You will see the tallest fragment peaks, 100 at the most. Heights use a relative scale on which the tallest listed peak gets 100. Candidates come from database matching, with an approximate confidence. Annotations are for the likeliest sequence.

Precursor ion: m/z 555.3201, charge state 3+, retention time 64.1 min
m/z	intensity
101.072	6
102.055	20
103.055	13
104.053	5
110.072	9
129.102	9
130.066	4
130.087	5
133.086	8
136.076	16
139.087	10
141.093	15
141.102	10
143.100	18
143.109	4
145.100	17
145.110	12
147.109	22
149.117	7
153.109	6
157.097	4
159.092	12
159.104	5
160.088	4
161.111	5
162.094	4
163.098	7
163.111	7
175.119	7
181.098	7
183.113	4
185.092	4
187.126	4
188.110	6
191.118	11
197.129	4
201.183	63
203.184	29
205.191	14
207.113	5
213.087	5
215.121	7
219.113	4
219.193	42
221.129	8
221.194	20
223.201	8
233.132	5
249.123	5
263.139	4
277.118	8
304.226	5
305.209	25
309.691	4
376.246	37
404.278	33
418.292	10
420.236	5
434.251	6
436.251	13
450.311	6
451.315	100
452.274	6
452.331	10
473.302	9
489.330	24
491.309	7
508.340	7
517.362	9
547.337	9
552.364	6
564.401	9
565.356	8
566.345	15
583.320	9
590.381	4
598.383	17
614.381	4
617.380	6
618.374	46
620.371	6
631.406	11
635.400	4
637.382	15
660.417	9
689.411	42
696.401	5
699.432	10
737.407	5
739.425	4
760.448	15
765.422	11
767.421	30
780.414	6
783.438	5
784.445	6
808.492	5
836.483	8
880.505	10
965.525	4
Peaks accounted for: {"102.055": "imm(E)", "305.209": "whole tag", "376.246": "b1", "451.315": "y1", "489.330": "b2", "590.381": "a3", "598.383": "y2", "618.374": "b3", "689.411": "b4", "699.432": "y3", "836.483": "b5", "965.525": "b6"}
Proposed peptides: {"(+304.21)-ALEAFETFK(+304.21)": "99%"}
Chemical formula: C64[13C]14H122N16[15N]2O21; Precursor mass error: -3.5 ppm; Explained intensity: 28%; Bonds covered: 8 of 8; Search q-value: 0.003; Protein: Sorbitol dehydrogenase (SORD, Q00796); Species: Homo sapiens; Precursor neutral mass: 1662.938 Da; Stretches of unproven order: none

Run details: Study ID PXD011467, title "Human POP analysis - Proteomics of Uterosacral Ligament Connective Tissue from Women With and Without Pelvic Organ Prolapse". Taxon: Homo sapiens. Recorded for this sample: material: uterosacral ligament connective tissue. The digesting enzyme was trypsin. Acquired on Q Exactive.